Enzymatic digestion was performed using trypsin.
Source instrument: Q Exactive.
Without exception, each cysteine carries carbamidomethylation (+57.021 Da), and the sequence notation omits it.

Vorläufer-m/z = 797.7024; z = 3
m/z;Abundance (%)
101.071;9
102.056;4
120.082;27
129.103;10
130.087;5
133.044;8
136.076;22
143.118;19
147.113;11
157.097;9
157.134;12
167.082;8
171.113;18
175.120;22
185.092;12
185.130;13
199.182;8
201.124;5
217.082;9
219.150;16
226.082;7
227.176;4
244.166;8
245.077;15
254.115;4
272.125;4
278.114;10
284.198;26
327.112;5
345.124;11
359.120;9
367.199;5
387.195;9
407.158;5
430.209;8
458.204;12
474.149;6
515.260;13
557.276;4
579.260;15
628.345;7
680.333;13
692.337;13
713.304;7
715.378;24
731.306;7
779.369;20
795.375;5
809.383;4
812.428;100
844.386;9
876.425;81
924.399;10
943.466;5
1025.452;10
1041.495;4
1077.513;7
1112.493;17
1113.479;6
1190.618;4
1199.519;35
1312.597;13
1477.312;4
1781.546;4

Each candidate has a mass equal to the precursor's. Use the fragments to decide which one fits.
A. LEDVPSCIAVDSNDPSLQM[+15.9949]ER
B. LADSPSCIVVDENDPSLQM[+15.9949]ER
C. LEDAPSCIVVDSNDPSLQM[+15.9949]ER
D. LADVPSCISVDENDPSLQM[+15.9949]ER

Option B.

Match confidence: 99%
Fragment assignments: 101.071 (immonium Q), 102.056 (immonium E), 133.044 (immonium C(cam)), 157.134 (a2), 175.120 (y1), 185.130 (b2), 254.115 (internal-SPS-H2O), 272.125 (internal-SPS), 327.112 (internal-PSC-H2O), 345.124 (internal-PSC), 359.120 (internal-DEN), 387.195 (b4), 430.209 (y7-NH3^2+), 474.149 (internal-DEND), 515.260 (y4-CH4SO), 557.276 (internal-PSCIV), 579.260 (y4), 628.345 (y5-CH4SO), 692.337 (y5), 713.304 (b7-H2O), 715.378 (y6-CH4SO), 731.306 (b7), 779.369 (y6), 812.428 (y7-CH4SO), 844.386 (b8), 876.425 (y7), 943.466 (b9), 1041.495 (y9-CH4SO)
Probably co-isolated: GIIISSTEDEQFTR, 2+, precursor 798.40. Ions: 171.113 (b2), 284.198 (b3), 1025.452 (y8), 1112.493 (y9), 1199.519 (y10)